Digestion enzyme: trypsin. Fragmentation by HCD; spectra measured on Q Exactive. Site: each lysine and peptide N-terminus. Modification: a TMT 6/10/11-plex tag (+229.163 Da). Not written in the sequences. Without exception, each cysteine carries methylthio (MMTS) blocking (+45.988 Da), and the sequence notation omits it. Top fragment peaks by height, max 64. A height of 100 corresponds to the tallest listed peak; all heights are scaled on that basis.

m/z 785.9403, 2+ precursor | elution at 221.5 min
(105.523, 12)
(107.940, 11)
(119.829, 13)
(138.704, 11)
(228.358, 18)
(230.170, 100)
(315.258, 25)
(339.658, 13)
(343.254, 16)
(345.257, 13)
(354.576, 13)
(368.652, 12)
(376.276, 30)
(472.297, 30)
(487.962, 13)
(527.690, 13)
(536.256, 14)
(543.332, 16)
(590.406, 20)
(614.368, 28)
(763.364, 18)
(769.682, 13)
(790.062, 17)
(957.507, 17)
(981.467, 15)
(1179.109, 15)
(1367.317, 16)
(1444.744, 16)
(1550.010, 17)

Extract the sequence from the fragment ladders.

The precursor m/z of 785.9403 at charge 2+ translates to a neutral mass of 1569.866 Da.

Starting from water plus a proton (19.018), the y series reads from the C-terminus:
y1 376.276: +357.258 = K(+229.16)
y3 590.406: +214.130 = possibly L/I + T (order not shown)
y? 957.507: +367.101 = residues not identified by this step
Delta mass, final y ion to intact peptide (MH+): 613.37 = residues not identified by this step

b series, read from the N-terminus, beginning at a proton (1.007):
b1 343.254: +342.247 = L/I with the terminal +229.16
b2 472.297: +129.043 = E
b3 543.332: +71.035 = A
b4 614.368: +71.036 = A
b5 763.364: +148.996 = C(+45.99)
b7 981.467: +218.103 = possibly A + F (order not shown)
Interval from the last b ion to the full peptide (MH+ less H2O): 571.40 = residues not identified by this step

That gives LEAAC[gap 218.103][gap 214.130]K; these steps do not settle the rest. Leu and Ile weigh the same, so both are written L.

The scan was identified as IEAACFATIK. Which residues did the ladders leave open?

FA weighs 218.106, for the gap of 218.103.
TI weighs 214.132, for the gap of 214.130.
Total: 1569.866 Da calculated, 1569.866 Da from the precursor.

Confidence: confident
Matched peaks:
cleaved tag	230.170
a1	315.258
b1	343.254
y1	376.276
b2	472.297
b3	543.332
y3	590.406
b4	614.368
b5	763.364
y6	957.507
b7	981.467